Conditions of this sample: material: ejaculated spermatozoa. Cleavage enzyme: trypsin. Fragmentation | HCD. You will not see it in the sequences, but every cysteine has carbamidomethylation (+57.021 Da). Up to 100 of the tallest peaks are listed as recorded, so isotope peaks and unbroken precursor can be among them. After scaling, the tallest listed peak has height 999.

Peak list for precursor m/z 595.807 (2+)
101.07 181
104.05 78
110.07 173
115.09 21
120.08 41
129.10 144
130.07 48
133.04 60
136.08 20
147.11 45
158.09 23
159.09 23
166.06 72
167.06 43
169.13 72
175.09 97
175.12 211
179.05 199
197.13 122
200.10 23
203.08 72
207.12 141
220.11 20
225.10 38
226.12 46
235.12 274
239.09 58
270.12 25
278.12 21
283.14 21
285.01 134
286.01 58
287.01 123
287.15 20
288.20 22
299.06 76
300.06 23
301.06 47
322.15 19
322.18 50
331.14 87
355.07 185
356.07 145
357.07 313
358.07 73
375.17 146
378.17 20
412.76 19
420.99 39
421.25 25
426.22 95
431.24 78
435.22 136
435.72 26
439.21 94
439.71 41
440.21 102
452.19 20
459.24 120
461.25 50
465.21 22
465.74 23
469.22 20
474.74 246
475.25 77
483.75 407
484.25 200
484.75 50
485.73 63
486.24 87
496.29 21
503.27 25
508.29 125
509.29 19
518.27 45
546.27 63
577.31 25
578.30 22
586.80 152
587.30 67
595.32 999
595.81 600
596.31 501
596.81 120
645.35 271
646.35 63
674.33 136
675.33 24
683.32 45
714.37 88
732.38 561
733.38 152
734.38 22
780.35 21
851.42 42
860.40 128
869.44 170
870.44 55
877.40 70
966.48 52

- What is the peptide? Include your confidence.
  {"(pyro)-QIPHSHSVFR": "confident"}

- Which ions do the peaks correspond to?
  - 101.07: Imm-Q
- 110.07: Imm-H
- 120.08: Imm-F
- 158.09: y1-NH3
- 175.12: y1
- 197.13: a2
- 207.12: internal PH-CO
- 225.10: internal HS
- 235.12: internal PH
- 322.15: internal PHS
- 322.18: y2
- 421.25: y3
- 426.22: b8-H2O²⁺
- 431.24: a4
- 435.22: b8²⁺
- 435.72: b8²⁺ isotope
- 459.24: b4
- 474.74: y8-H2O²⁺
- 475.25: y8-H2O²⁺ isotope
- 483.75: y8²⁺
- 484.25: y8²⁺ isotope
- 484.75: y8²⁺ 2nd isotope
- 508.29: y4
- 509.29: y4 isotope
- 518.27: a5
- 546.27: b5
- 586.80: prec-H2O²⁺
- 587.30: prec-H2O²⁺ isotope
- 595.81: prec²⁺
- 596.31: prec²⁺ isotope
- 596.81: prec²⁺ 2nd isotope
- 645.35: y5
- 646.35: y5 isotope
- 683.32: b6
- 714.37: y6-H2O
- 732.38: y6
- 733.38: y6 isotope
- 734.38: y6 2nd isotope
- 851.42: b8-H2O
- 966.48: y8

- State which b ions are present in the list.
  b4, b5, b6 and b8.